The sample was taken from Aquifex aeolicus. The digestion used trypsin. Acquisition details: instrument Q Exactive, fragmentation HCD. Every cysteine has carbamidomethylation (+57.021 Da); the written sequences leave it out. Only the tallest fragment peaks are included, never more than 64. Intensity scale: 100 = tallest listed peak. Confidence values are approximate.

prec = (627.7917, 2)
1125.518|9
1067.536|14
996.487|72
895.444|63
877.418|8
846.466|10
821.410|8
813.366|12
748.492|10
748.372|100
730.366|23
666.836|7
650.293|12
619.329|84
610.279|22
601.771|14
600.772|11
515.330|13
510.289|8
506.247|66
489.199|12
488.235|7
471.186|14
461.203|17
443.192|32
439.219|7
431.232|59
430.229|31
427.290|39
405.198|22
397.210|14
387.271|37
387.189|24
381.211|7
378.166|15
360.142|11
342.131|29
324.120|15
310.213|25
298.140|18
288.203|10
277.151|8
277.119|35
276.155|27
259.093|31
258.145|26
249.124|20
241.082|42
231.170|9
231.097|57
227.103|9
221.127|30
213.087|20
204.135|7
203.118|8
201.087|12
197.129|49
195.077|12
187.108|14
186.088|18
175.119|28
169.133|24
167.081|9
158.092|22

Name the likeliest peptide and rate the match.
EETFELTEEK
Probability: 0.99

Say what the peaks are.
221.13,TF-CO internal
231.10,a2
241.08,b2-H2O
249.12,TF internal
258.15,y2-H2O
259.09,b2
276.16,y2
277.12,FE internal
342.13,b3-H2O
360.14,b3
378.17,ETF internal
387.19,y3-H2O
405.20,y3
439.22,y7-H2O++
488.24,y4-H2O
489.20,b4-H2O
506.25,y4
619.33,y5
730.37,y6-H2O
748.37,y6
895.44,y7
996.49,y8

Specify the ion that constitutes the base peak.
The peak at m/z 748.372 belongs to y6, i.e. the last 6 residues (ELTEEK), charge 1+.

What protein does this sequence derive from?
Hemolysin homolog protein (hlyC, O67884), residues 163 to 172.